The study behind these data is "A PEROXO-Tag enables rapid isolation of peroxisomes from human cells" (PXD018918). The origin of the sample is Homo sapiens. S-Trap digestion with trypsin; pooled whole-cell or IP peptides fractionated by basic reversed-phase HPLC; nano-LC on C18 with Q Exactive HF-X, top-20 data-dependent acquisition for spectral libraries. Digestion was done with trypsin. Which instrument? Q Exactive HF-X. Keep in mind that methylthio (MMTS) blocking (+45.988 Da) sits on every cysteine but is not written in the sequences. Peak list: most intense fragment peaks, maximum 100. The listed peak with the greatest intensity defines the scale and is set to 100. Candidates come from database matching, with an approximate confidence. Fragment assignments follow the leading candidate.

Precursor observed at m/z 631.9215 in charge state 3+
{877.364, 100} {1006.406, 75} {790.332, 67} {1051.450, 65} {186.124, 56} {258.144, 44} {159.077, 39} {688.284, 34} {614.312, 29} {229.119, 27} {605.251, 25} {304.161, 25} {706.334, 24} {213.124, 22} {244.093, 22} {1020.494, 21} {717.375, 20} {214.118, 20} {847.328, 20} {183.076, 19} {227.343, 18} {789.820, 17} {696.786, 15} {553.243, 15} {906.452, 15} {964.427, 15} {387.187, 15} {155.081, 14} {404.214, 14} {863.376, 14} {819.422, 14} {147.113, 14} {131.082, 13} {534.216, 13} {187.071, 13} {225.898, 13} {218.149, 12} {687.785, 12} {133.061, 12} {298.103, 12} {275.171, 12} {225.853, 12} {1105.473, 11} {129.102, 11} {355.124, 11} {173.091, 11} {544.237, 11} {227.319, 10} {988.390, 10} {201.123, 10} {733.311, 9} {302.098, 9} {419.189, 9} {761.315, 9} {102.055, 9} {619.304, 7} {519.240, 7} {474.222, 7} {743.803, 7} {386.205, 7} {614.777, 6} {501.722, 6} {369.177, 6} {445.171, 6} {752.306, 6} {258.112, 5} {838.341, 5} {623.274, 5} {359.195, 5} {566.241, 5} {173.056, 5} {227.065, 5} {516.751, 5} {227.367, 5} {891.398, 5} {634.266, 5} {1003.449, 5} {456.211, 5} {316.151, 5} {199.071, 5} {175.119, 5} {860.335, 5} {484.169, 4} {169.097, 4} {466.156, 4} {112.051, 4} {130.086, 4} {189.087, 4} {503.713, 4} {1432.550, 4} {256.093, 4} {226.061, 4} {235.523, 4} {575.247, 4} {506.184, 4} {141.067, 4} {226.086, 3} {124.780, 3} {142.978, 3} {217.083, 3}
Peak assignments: 147.11 = y1, 218.15 = y2, 404.21 = y4, 519.24 = y5, 634.27 = y6, 891.40 = y8, 575.25 = y10^2, 696.79 = y12^2, 761.32 = y13^2, 789.82 = y14^2, 847.33 = y15^2, 129.10 = y1-18, 130.09 = y1-17, 201.12 = y2-17, 386.21 = y4-18, 387.19 = y4-17, 501.72 = y9-18^2, 566.24 = y10-18^2, 687.79 = y12-18^2, 688.28 = y12-17^2, 752.31 = y13-18^2, 838.34 = y15-18^2, 183.08 = b2-18, 298.10 = b3-18, 355.12 = b4-18, 484.17 = b5-18, 102.06 = a1, 173.09 = a2, 244.09 = int(ADG), 302.10 = int(DGE)
Candidate: EADGEQDEEEKDDGEAK (near certain, 99%)
Monoisotopic mass: 1892.7396 Da; Mass error: +1.6 ppm; Matched intensity: 24%; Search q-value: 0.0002; Protein: Cell division cycle and apoptosis regulator protein 1 (CCAR1, Q8IX12); Protein positions: 607-623; Residues whose order the peaks leave open: E1-A2, Q6-D7, E10-K11, G14-E15